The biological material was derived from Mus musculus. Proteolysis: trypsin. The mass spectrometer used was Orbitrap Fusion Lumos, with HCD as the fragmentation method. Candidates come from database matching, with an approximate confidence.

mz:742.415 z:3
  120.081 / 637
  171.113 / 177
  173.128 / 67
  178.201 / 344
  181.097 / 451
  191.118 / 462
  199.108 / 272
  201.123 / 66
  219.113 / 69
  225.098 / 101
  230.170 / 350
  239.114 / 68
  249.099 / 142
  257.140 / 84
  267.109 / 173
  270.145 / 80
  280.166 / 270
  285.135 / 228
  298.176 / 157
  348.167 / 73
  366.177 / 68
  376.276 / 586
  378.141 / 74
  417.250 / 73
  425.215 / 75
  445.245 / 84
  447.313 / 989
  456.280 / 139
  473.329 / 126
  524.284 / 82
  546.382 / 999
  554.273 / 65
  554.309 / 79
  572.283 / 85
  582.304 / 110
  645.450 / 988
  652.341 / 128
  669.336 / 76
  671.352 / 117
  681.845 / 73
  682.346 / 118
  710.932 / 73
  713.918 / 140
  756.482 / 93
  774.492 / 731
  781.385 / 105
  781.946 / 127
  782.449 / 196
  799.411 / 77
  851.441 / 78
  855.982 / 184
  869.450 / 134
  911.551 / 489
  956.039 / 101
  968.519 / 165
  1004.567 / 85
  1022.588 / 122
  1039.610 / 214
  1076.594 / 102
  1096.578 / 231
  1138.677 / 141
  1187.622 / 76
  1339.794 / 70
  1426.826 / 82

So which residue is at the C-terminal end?
Lysine, written K.

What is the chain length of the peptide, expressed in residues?
A total of 18 residues.

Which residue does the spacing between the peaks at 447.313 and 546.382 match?
The gap comes to 99.069. The residue that fits is valine (V), residue mass 99.068.

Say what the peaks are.
y1 +K[+229.1629] at 376.28 | y2 +A at 447.31 | y3 +V at 546.38 | y4 +V at 645.45 | y5 +E at 774.49 | y6 +H at 911.55 | y6++ at 456.28 | y7 +Q at 1039.61 | y8 +V at 1138.68 | y12++ at 781.95 | b2 +AF at 219.11 | y5-H2O at 756.48 | y7-NH3 at 1022.59 | a2 at 191.12 | int. VA at 171.11 | int. TV-CO at 173.13 | int. PT-H2O at 181.10 | int. PT at 199.11 | int. TV at 201.12 | int. HS at 225.10 | int. HE-CO at 239.11 | int. HE-H2O at 249.10 | int. FH-CO at 257.14 | int. HE at 267.11 | int. PTV-H2O at 280.17 | int. FH at 285.14 | int. PTV at 298.18 | int. HEV-H2O at 348.17 | int. HEV at 366.18 | int. HSSL at 425.22 | int. FPTV at 445.25 | int. PTVFH at 582.30 | int. PTVFHS at 669.34 | Imm-F at 120.08 | cleaved tag at 230.17 | y12++ iso1 at 782.45

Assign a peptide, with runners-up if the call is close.
AFPTVFHSSLVQHEVVAK[+229.1629]
Assignment confidence: 99%

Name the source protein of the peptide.
N-fatty-acyl-amino acid synthase/hydrolase PM20D1 (Pm20d1, Q8C165), residues 86 to 103.

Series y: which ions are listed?
y1, y2, y3, y4, y5, y6, y7, y8 and y12.

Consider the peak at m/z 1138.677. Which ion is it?
m/z 1138.677 is due to y8, that is, the last 8 residues (VQHEVVAK), charge 1+.